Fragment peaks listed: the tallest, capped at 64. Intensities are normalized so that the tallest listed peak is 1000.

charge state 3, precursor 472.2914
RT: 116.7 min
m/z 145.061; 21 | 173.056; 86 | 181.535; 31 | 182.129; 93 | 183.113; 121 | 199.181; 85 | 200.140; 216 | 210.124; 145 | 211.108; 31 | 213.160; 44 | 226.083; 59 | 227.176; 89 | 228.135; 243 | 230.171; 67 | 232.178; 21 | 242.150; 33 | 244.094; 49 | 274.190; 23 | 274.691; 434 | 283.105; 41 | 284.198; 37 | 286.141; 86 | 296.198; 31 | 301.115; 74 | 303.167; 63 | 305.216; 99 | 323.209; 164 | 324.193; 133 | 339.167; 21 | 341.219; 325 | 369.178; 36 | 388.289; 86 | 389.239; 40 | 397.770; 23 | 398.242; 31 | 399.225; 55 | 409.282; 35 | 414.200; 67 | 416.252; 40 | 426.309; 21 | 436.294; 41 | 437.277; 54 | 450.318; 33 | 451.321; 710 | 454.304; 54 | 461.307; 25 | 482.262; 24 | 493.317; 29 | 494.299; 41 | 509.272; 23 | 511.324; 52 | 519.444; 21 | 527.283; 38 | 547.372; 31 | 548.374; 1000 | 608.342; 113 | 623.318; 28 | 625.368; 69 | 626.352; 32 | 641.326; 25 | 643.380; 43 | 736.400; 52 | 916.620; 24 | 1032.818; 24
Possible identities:
* QVLLGDQIPK[TMTpro]: 0.99
Modified residues: a TMTpro tag on K10
Chemical formula: C58[13C]7H112N14[15N]2O18
Calculated mass: 1413.8516 Da
Precursor error: +0.5 ppm
Cleavages seen: 7 of 9
Taxon: Mus musculus
Measured neutral mass: 1413.852 Da
Explained peaks: 451.32 (y(1)); 548.37 (y(2)); 274.69 (y(2)++); 228.14 (b(2)); 341.22 (b(3)); 454.30 (b(4)); 511.32 (b(5)); 626.35 (b(6)); 210.12 (b(2)-H2O); 211.11 (b(2)-NH3); 323.21 (b(3)-H2O); 324.19 (b(3)-NH3); 436.29 (b(4)-H2O); 437.28 (b(4)-NH3); 493.32 (b(5)-H2O); 494.30 (b(5)-NH3); 608.34 (b(6)-H2O); 736.40 (b(7)-H2O); 200.14 (a(2)); 426.31 (a(4)); 145.06 (internal GD-CO); 173.06 (internal GD); 199.18 (internal LL-CO); 213.16 (internal VL); 227.18 (internal LL); 242.15 (internal QI); 244.09 (internal DQ); 284.20 (internal LLG); 286.14 (internal LGD); 301.12 (internal GDQ); 399.23 (internal LLGD); 414.20 (internal LGDQ); 305.22 (whole tag)

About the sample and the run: Sampled organism(s): Mus musculus. The protein sample was treated with trypsin for digestion. MS/MS acquired on Orbitrap Fusion.